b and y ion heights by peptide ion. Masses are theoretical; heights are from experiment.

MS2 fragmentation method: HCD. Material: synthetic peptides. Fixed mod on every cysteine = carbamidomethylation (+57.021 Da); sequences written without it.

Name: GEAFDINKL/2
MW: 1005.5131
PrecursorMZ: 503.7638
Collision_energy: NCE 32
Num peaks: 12
132.102 5 y1
187.071 100 b2
258.108 30 b3
260.197 23 y2
374.240 29 y3
375.213 3 y6++
405.177 1 b4
487.324 14 y4
520.204 2 b5
602.351 36 y5
749.419 22 y6
820.456 23 y7

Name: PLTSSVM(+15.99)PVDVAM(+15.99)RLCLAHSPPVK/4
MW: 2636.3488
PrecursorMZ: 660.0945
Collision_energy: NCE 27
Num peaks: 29
147.113 20 y1
211.144 33 b2
312.192 11 b3
332.692 3 y6++
399.224 3 b4
440.287 23 y4
486.256 15 b5
527.319 8 y5
532.290 5 y14+++
585.324 34 b6
636.006 26 y17+++
664.378 3 y6
685.018 18 y18+++
712.879 3 y12++
718.041 5 y19+++
732.360 30 b7
733.364 11 b20+++
747.051 3 y20+++
748.397 15 y13++
776.062 7 y21+++
797.931 21 y14++
798.066 3 b22+++
809.745 26 y22+++
847.439 13 y23+++
855.445 72 y15++
904.979 11 y16++
953.505 100 y17++
1027.023 13 y18++
1043.508 3 b10

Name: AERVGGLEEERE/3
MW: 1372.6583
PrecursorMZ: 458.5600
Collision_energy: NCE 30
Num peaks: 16
148.060 7 y1
201.087 3 b2
285.653 3 b6++
304.162 19 y2
342.195 3 b7++
357.188 9 b3
406.717 5 b8++
433.204 46 y3
513.278 9 b5
562.247 94 y4
570.299 100 b6
587.297 18 y10++
651.818 15 y11++
683.383 59 b7
691.289 73 y5
812.426 13 b8

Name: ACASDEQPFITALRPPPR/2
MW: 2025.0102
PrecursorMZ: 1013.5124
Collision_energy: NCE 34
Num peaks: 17
175.119 10 y1
232.075 14 b2
272.172 6 y2
303.112 5 b3
369.224 3 y3
390.144 6 b4
466.277 60 y4
632.880 43 y11++
634.214 4 b6
696.909 33 y12++
761.430 100 y13++
862.460 7 y15++
897.979 8 y16++
907.547 6 y8
1020.631 4 y9
1264.752 16 y11
1560.748 19 b14

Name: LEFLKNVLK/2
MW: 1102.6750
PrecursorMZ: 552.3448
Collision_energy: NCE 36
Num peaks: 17
147.113 55 y1
243.134 100 b2
260.197 24 y2
357.747 3 y6++
359.265 7 y3
390.202 29 b3
431.281 30 y7++
473.308 35 y4
495.803 14 y8++
503.286 21 b4
601.403 53 y5
631.381 3 b5
714.487 43 y6
745.424 18 b6
844.493 23 b7
861.556 67 y7
990.598 21 y8

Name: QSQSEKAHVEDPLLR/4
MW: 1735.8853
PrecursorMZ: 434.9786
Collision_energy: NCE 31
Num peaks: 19
175.119 28 y1
216.098 7 b2
249.674 21 y4++
288.203 100 y2
401.287 32 y3
448.715 4 b8++
465.253 3 y12+++
498.340 100 y4
525.291 5 y9++
589.338 4 y10++
613.367 16 y5
620.284 2 b11++
653.859 1 y11++
697.375 10 y12++
742.409 17 y6
841.478 11 y7
896.422 6 b8
978.537 4 y8
1049.574 2 y9

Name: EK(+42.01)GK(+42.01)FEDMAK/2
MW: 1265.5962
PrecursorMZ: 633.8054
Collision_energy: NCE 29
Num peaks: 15
147.113 12 y1
218.150 15 y2
300.155 17 b2
349.190 16 y3
357.177 3 b3
455.721 3 y7++
464.217 22 y4
484.231 3 y8++
527.282 2 b4
569.284 15 y9++
593.260 29 y5
740.328 78 y6
910.434 14 y7
918.420 1 b7
967.455 100 y8

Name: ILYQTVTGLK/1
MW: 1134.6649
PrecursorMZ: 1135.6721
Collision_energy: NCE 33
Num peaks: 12
147.113 13 y1
227.175 49 b2
260.197 12 y2
317.218 27 y3
390.239 14 b3
418.266 100 y4
517.334 41 y5
518.297 10 b4
618.382 44 y6
619.345 21 b5
746.441 21 y7
909.504 31 y8

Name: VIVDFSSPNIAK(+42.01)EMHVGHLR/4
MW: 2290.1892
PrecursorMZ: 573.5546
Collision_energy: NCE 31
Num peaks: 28
175.119 17 y1
213.160 55 b2
288.203 10 y2
312.228 4 b3
359.709 5 y6++
425.229 3 y7++
425.262 3 y3
427.255 6 b4
482.283 49 y4
515.277 35 y13+++
544.288 3 y14+++
574.803 58 y9++
581.352 33 y5
610.322 100 y10++
666.864 43 y11++
718.411 31 y6
723.885 36 y12++
748.388 3 b7
772.412 66 y13++
815.928 21 y14++
849.451 26 y7
859.444 22 y15++
932.978 12 y16++
933.975 3 b17++
978.494 28 y8
990.491 5 y17++
1148.599 14 y9
1219.636 19 y10

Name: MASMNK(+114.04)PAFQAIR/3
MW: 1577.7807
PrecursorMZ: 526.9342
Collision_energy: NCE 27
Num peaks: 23
175.119 11 y1
203.085 21 b2
288.203 6 y2
290.117 6 b3
317.687 5 y5++
359.240 14 y3
389.173 2 b6++
401.732 20 y7++
487.299 21 y4
522.801 13 y8++
535.200 3 b5
579.823 14 y9++
634.367 26 y5
645.343 8 y10++
646.300 11 b11++
688.859 25 y11++
705.404 16 y6
724.377 18 y12++
777.338 4 b6
802.457 100 y7
945.428 2 b8
1044.595 4 y8
1158.638 2 y9